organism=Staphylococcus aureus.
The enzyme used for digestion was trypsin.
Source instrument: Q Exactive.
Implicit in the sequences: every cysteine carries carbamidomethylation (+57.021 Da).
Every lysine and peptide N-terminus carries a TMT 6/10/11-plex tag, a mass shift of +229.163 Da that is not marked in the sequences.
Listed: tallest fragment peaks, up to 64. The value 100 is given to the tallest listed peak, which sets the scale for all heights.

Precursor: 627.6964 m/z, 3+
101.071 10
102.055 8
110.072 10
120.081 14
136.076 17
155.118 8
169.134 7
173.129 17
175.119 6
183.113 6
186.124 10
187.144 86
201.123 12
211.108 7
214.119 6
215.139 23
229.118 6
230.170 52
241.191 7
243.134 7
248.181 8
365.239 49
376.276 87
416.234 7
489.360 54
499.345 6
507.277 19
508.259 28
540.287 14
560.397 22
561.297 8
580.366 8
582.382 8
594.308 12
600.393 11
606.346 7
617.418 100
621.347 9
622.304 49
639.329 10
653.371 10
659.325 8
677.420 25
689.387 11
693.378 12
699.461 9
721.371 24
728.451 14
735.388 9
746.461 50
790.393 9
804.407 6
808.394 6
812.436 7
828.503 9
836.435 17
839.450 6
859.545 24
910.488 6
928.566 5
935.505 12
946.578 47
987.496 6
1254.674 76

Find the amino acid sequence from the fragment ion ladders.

Precursor m/z = 627.6964, charge = 3+, neutral mass = 1880.067 Da.

The y-ion series, read from the C-terminus, with a start of 19.018 (water plus a proton):
y1 376.276: +357.258 = K(+229.16)
y2 489.360: +113.084 = L/I
y3 560.397: +71.037 = A
y4 617.418: +57.021 = G
y5 746.461: +129.043 = E
y6 859.545: +113.084 = L/I
y7 946.578: +87.033 = S
The last y ion falls 934.50 short of MH+, which corresponds to a gap that this step does not resolve

From the N-terminus, the b series, with one proton (1.007) as its origin:
b? 836.435: +835.428 = a gap that this step does not resolve
b? 935.505: +99.070 = V

So far the sequence reads <gap 835.428>VSLEGALK, with masses in place of the unread parts. L stands for leucine or isoleucine, which have the same mass.

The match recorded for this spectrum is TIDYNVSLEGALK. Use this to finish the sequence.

Gap 835.428 -> (tmt)-TIDYN (835.428)
Peptide mass: 1880.066 Da (calculated).

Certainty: 99%
Annotation: 102.055 = Imm-E, 136.076 = Imm-Y, 230.170 = tag ion, 376.276 = y1+, 489.360 = y2+, 560.397 = y3+, 600.393 = y4-NH3+, 617.418 = y4+, 653.371 = y10-NH3++, 728.451 = y5-H2O+, 746.461 = y5+, 836.435 = b5+, 859.545 = y6+, 928.566 = y7-H2O+, 935.505 = b6+, 946.578 = y7+